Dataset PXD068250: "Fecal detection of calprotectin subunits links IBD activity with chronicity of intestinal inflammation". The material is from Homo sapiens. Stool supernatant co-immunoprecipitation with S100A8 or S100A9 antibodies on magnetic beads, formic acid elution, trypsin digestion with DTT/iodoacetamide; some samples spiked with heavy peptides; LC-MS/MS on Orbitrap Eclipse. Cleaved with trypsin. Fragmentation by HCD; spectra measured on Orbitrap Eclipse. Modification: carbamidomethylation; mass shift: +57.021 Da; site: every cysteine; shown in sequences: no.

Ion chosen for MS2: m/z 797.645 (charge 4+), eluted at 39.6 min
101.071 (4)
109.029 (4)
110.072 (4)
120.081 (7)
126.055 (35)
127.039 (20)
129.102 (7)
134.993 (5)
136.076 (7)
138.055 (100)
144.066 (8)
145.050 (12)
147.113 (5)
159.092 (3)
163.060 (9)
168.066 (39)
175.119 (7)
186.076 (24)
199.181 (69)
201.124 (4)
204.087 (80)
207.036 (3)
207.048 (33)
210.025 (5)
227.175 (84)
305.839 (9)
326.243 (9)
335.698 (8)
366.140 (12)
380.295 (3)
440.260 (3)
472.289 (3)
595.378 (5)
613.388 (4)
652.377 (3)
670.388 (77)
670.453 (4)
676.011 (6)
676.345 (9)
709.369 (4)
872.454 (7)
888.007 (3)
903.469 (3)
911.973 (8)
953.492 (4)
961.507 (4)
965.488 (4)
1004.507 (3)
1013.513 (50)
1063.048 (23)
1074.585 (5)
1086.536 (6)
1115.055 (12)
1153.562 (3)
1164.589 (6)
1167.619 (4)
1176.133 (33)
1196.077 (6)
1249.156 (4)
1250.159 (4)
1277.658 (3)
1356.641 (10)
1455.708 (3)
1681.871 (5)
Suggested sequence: IIVPLNNREN(+1038.38)ISDPTSPLR selected as M+1
How sure: 90%
Modifications: an N-glycan of composition HexNAc2Hex3Fuc1 on N10
Share of listed intensity explained: 62%
Backbone bonds with an ion: 6 of 18
Taxon: Homo sapiens
Measured neutral mass: 3186.551 Da (M+1 peak)
Fragment annotation: 175.119 y1, 472.289 y4, 670.388 y6, 335.698 y6^2, 872.454 y8, 911.973 y16^2, 961.507 y17^2, 227.175 b2, 326.243 b3, 652.377 y6-H2O, 903.469 y16-NH3^2, 199.181 a2, 138.055 oxonium HexNAc fragment, 144.066 oxonium HexNAc fragment, 168.066 oxonium HexNAc-2H2O, 186.076 oxonium HexNAc-H2O, 204.087 oxonium HexNAc, 366.140 oxonium HexHexNAc, 1074.585 Y0^2, 1176.133 Y1^2, 1249.156 Y1+Fuc^2, 201.124 internal IS